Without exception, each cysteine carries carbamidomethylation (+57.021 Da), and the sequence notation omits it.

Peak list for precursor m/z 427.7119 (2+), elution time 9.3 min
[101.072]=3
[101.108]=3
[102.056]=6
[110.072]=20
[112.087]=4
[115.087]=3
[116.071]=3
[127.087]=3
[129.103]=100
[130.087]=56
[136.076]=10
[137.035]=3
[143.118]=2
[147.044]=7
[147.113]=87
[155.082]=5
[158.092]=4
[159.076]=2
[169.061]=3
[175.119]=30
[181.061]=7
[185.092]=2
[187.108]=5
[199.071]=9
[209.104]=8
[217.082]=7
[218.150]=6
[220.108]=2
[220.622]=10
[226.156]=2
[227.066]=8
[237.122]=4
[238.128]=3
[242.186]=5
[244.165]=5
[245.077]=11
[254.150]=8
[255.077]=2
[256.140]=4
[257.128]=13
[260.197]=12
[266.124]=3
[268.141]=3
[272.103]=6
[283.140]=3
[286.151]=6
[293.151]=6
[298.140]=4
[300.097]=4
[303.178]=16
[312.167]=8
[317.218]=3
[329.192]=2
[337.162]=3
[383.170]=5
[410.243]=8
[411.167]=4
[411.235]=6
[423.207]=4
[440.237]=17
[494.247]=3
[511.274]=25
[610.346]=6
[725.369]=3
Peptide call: EDVAHQR, probability 90%
Mods: none
Elemental formula: C34H55N13O13
Monoisotopic mass: 853.4042 Da
Precursor error: +5.9 ppm
Bond coverage: 6 of 6
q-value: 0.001
Source protein: Putative thrombospondin (Tsp, Q968S4)
Protein positions: 264-270
Neutral mass: 853.409 Da
Fragment assignments:
  175.12 y1
  511.27 y4
  110.07 imm. H
  440.24 y3
  303.18 y2
  245.08 b2
  227.07 b2-H2O
  217.08 a2
  610.35 y5
  286.15 y2-NH3
  102.06 a1
  256.14 y4^2+
  158.09 y1-NH3
  112.09 imm. R-NH3
  423.21 y3-NH3
  494.25 y4-NH3
  101.07 imm. Q
  725.37 y6
  337.16 int. AHQ

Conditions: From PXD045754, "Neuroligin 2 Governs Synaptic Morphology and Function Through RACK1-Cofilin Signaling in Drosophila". Source species: Drosophila melanogaster. Sample conditions: extract: affinity pull-down. Protease for the digest: trypsin. Precursors were fragmented using HCD; instrument: Q Exactive.